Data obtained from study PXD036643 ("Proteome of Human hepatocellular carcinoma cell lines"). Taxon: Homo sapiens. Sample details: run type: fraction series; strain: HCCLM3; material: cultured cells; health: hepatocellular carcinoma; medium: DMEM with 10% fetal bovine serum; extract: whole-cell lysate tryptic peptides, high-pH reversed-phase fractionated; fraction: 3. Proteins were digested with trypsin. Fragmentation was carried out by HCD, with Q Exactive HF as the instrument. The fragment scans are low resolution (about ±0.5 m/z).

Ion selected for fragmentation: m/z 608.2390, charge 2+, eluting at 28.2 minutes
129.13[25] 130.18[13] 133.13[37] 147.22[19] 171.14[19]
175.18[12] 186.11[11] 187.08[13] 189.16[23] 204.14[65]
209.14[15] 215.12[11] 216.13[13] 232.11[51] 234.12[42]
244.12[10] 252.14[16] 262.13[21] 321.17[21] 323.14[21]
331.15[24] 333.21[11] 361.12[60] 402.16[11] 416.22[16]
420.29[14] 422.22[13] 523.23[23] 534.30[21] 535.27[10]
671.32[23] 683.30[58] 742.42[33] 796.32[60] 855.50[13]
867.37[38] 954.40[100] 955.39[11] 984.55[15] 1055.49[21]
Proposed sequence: C[+57.0215]TSALC[+57.0215]C[+57.0215]MGR 0.99
Modifications: carbamidomethylation on C1, carbamidomethylation on C6 and carbamidomethylation on C7 | Calculated monoisotopic mass: 1214.4665 Da | Mass error: -2.5 ppm | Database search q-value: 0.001 | From protein: 2'-5'-oligoadenylate synthase 3 (OAS3, Q9Y6K5) | Protein positions: 1064-1073 | Organism: Homo sapiens | Measured neutral mass: 1214.463 Da | Peptide ends: one end was not made by the enzyme
Ions assigned:
129.13[25](none) 130.18[13](none) 133.13[37](a1) 147.22[19](none) 171.14[19](none)
175.18[12](y1) 186.11[11](none) 187.08[13](none) 189.16[23](none) 204.14[65](none)
209.14[15](none) 215.12[11](y2-NH3) 216.13[13](none) 232.11[51](y2) 234.12[42](a2)
244.12[10](b2-H2O) 252.14[16](none) 262.13[21](b2) 321.17[21](a3) 323.14[21](none)
331.15[24](b3-H2O) 333.21[11](none) 361.12[60](none) 402.16[11](b4-H2O) 416.22[16](none)
420.29[14](b4) 422.22[13](none) 523.23[23](y4) 534.30[21](none) 535.27[10](none)
671.32[23](none) 683.30[58](y5) 742.42[33](none) 796.32[60](y6) 855.50[13](none)
867.37[38](y7) 954.40[100](y8) 955.39[11](y8 iso1) 984.55[15](none) 1055.49[21](y9)